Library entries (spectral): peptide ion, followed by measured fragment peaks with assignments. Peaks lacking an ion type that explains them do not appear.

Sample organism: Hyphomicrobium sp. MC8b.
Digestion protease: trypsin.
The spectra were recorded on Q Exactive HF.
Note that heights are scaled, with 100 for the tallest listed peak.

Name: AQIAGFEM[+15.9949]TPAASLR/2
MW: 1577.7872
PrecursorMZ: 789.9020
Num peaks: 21
120.081 11 immonium F
129.066 2 int(AG)
172.107 2 a2+
173.128 3 int(SL-CO)
175.119 19 y1+
183.076 37 b2-NH3+
200.103 100 b2+
201.123 7 int(SL)
205.097 3 int(GF)
240.133 3 int(PAA)
288.203 3 y2+
313.188 7 b3+
358.209 3 y7++
375.233 3 y3+
446.271 4 y4+
597.337 8 y6-NH3+
614.364 45 y6+
715.406 19 y7+
1248.590 4 y12-H2O+
1266.613 70 y12+
1379.692 21 y13+
P(correct): 99%

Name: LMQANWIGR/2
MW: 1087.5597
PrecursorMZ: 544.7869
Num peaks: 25
84.045 33 immonium Q-NH3
86.097 80 immonium L/I
101.071 57 immonium Q
104.053 43 immonium M
112.087 5 immonium R-NH3
158.092 5 y1-NH3+
159.092 26 immonium W
172.108 5 int(QA-CO)
175.119 37 y1+
200.102 8 int(QA)
217.137 99 a2+
232.140 51 y2+
245.131 14 b2+
260.107 15 int(MQ)
301.130 6 int(NW)
345.226 27 y3+
372.163 9 int(ANW)
373.189 5 b3+
531.302 32 y4+
628.321 8 y5-NH3+
645.350 46 y5+
716.381 100 y6+
827.419 38 y7-NH3+
844.442 91 y7+
975.473 16 y8+
P(correct): 99%